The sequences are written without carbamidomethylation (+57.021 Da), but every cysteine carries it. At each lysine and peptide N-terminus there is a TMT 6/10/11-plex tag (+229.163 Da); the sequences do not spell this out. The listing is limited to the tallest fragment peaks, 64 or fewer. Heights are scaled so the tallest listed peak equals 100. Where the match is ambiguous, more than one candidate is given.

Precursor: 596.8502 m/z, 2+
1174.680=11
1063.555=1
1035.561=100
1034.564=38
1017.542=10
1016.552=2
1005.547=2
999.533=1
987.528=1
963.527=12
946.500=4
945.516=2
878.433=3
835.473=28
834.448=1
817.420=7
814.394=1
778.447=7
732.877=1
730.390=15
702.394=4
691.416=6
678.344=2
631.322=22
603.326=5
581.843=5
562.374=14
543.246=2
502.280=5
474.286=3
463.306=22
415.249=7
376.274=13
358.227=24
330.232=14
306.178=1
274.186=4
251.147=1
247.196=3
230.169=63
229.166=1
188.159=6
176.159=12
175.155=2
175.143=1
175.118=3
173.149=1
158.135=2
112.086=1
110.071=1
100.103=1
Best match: QGSEVSK (confidence 99%)
PTMs: only the fixed ones
Calculated monoisotopic mass: 1191.6865 Da
Precursor mass error: -0.5 ppm
Share of listed intensity explained: 51%
Bonds covered: 6 of 6
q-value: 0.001
Protein: Tudor domain-containing protein (NEMVEDRAFT_v1g246510, A7SP53)
Residues: 2379-2385
Taxon: Nematostella vectensis
Measured neutral mass: 1191.686 Da
Order taken from the database: none
What each peak is:
  376.27 y(1)
  463.31 y(2)
  562.37 y(3)
  691.42 y(4)
  778.45 y(5)
  835.47 y(6)
  358.23 b(1)
  415.25 b(2)
  502.28 b(3)
  631.32 b(4)
  730.39 b(5)
  817.42 b(6)
  330.23 a(1)
  474.29 a(3)
  603.33 a(4)
  702.39 a(5)
  230.17 whole tag

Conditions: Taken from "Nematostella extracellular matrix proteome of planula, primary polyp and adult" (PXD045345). This sample is of Nematostella vectensis origin. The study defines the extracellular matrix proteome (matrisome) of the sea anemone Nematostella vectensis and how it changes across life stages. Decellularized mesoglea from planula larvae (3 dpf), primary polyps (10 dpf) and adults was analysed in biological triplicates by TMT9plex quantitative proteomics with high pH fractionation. Sample details: material: decellularized mesoglea (extracellular matrix). Proteolysis: trypsin. The instrument used was Q Exactive.